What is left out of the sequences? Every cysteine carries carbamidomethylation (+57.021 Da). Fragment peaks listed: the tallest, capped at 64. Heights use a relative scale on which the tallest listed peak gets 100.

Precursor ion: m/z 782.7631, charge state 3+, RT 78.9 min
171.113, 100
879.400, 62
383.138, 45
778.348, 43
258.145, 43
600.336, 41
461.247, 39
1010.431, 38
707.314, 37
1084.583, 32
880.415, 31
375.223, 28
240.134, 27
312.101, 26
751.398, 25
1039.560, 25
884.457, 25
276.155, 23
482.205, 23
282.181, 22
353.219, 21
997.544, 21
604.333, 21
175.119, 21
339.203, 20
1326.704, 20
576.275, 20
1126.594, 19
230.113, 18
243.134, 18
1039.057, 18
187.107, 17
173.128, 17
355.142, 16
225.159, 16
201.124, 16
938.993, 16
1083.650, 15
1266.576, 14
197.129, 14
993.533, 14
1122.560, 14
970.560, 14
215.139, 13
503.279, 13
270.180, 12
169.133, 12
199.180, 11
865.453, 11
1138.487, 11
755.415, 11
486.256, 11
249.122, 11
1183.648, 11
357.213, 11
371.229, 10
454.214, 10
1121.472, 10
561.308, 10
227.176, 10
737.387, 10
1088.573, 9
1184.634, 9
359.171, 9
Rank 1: VAVSIFGRPTPVELEFTQVEK - high
Modifications: none
Theoretical neutral mass: 2345.2631 Da
Precursor mass error: +1.9 ppm
Intensity explained: 31%
Backbone bonds with an ion: 12 of 20
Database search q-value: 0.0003
Neutral mass: 2345.267 Da
Order taken from the database: V1-A2, G7-V12, L14-E15, E20-K21
Marked peaks: b2 171.11, y2-H2O 258.15, y3 375.22, y6 751.40, y18(2+) iso1 1039.56, y2 276.16, y5 604.33, b4-H2O 339.20, y18(2+) 1039.06, y16(2+) 938.99, y8 993.53, y9 1122.56, y4 503.28, b3 270.18, y15(2+) 865.45, y4-NH3 486.26, b4 357.21, int(AVSI) 371.23, y19(2+) 1088.57

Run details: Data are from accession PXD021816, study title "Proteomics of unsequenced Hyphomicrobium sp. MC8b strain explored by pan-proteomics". This sample is of Hyphomicrobium sp. MC8b origin. The sample: strain: MC8b; material: cells; medium: mineral minimal medium; time: exponential phase; genome: PRJEB40967. Protease used: trypsin. Recorded on Q Exactive HF.